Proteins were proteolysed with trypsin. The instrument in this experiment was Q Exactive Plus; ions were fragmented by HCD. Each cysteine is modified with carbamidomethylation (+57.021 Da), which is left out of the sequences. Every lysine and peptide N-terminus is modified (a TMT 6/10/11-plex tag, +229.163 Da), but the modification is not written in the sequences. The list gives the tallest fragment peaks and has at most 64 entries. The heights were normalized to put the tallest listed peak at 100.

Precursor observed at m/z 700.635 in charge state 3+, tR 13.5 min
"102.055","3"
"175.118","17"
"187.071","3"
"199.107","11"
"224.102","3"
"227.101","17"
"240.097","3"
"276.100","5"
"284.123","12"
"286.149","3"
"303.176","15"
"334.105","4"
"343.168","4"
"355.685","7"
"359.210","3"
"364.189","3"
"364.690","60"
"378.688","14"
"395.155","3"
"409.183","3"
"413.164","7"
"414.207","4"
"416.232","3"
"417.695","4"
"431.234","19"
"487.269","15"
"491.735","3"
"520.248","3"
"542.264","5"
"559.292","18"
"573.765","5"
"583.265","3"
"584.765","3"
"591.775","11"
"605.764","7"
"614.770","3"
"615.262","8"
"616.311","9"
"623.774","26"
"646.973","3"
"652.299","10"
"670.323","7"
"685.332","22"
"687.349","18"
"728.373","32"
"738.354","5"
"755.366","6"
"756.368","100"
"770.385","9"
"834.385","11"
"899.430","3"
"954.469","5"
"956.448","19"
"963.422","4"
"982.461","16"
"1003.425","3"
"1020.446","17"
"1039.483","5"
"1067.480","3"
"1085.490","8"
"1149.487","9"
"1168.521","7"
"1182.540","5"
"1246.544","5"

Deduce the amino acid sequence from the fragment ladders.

The 3+ precursor ion, m/z 700.635, has neutral mass 2098.883 Da.

y series (read from the C-terminus; start 19.018, water plus a proton):
y1 175.118: +156.100 = R
y2 303.176: +128.058 = Q
y3 431.234: +128.058 = Q
y4 559.292: +128.058 = Q
y5 687.349: +128.057 = Q
y6 834.385: +147.036 = M(+15.99)
y7 963.422: +129.037 = E
y8 1020.446: +57.024 = G
y9 1149.487: +129.041 = E
y10 1246.544: +97.057 = P
From: last y ion; to: whole peptide (MH+); difference: 853.35 = an unassigned stretch

The b ladder begins at 1.007 (a proton) and is read from the N-terminus:
b1 359.210: +358.203 = E with the terminal +229.16
b2 416.232: +57.022 = G
b3 487.269: +71.037 = A
b4 616.311: +129.042 = E

Joining the ladders at b 616.311 and y 1246.544: 238.04 = an unassigned stretch

Putting the steps together: EGAE(238.04 Da)PEGEM[Oxidation]QQQQR. This is not a full sequence.

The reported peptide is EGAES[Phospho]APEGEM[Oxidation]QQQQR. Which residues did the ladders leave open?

238.04 = S[Phospho]A (calculated 238.035)
The peptide's calculated mass is 2098.883 Da.

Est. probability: 0.99
Ion assignments: 175.118 is y1, 303.176 is y2, 431.234 is y3, 559.292 is y4, 687.349 is y5, 834.385 is y6, 417.695 is y6++, 963.422 is y7, 1020.446 is y8, 1149.487 is y9, 1246.544 is y10, 623.774 is y10++, 359.210 is b1, 416.232 is b2, 487.269 is b3, 616.311 is b4, 286.149 is y2-NH3, 414.207 is y3-NH3, 542.264 is y4-NH3, 670.323 is y5-NH3, 770.385 is y6-CH4SO, 409.183 is y6-NH3++, 899.430 is y7-CH4SO, 956.448 is y8-CH4SO, 1003.425 is y8-NH3, 1085.490 is y9-CH4SO, 1182.540 is y10-CH4SO, 591.775 is y10-CH4SO++, 614.770 is y10-H2O++, 615.262 is y10-NH3++, 685.332 is b5-H3PO4, 756.368 is b6-H3PO4, 982.461 is b8-H3PO4, 1039.483 is b9-H3PO4, 1168.521 is b10-H3PO4, 187.071 is int. EG, 199.107 is int. PE-CO, 227.101 is int. PE, 276.100 is int. M[Oxidation]Q, 284.123 is int. PEG, 334.105 is int. GEM[Oxidation], 413.164 is int. PEGE, 102.055 is immonium E